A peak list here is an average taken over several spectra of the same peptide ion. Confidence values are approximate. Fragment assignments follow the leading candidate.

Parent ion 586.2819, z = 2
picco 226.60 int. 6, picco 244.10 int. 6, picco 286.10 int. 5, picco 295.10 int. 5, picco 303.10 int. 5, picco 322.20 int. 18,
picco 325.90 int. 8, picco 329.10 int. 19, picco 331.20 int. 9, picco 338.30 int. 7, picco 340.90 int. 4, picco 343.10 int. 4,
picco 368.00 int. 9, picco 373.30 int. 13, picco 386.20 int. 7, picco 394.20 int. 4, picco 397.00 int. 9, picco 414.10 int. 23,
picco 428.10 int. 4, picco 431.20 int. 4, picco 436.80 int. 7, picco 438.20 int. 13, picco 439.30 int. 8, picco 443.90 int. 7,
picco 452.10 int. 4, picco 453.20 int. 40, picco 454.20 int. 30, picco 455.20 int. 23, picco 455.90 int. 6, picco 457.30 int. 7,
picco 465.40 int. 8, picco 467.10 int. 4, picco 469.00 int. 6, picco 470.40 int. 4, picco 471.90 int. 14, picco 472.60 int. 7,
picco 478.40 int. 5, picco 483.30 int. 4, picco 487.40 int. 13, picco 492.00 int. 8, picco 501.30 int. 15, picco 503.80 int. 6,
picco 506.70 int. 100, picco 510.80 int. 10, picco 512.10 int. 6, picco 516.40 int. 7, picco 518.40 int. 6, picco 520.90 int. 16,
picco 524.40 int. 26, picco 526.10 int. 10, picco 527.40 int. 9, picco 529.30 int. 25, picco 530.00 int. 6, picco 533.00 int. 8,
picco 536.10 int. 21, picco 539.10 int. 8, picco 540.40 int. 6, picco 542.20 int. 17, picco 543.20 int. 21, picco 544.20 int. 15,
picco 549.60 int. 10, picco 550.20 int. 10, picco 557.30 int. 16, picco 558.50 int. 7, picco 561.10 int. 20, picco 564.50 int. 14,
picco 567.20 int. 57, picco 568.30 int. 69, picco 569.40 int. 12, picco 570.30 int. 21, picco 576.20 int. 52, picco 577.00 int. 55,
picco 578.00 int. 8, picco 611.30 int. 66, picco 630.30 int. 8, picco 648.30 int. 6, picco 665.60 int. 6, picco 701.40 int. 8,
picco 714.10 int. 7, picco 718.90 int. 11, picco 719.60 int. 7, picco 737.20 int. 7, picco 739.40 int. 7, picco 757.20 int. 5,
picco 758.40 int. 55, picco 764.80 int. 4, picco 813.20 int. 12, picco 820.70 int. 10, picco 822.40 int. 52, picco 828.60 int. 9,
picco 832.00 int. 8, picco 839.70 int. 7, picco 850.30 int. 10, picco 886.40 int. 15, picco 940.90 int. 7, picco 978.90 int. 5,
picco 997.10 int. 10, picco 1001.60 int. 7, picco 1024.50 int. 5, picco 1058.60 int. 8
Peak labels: 286.10 is b3+ | 322.20 is y2+ | 386.20 is a4+ | 414.10 is b4+ | 453.20 is y3+ | 501.30 is y8++ | 524.40 is y4+ | 543.20 is b5-H2O+ | 577.00 is precursor-H2O++ | 611.30 is y5+ | 630.30 is b6-H2O+ | 648.30 is b6+ | 701.40 is b7-H2O+ | 758.40 is y6+ | 850.30 is b8+ | 886.40 is y7+
Interpretation: LGDQFSAMFR
Estimated confidence: 99%
Theoretical neutral mass: 1170.5492 Da
Share of listed intensity explained: 26%
Organism: Schizosaccharomyces pombe

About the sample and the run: The analysed material came from Schizosaccharomyces pombe. Fragmentation type: CID. Fragment tolerance: 0.5 m/z.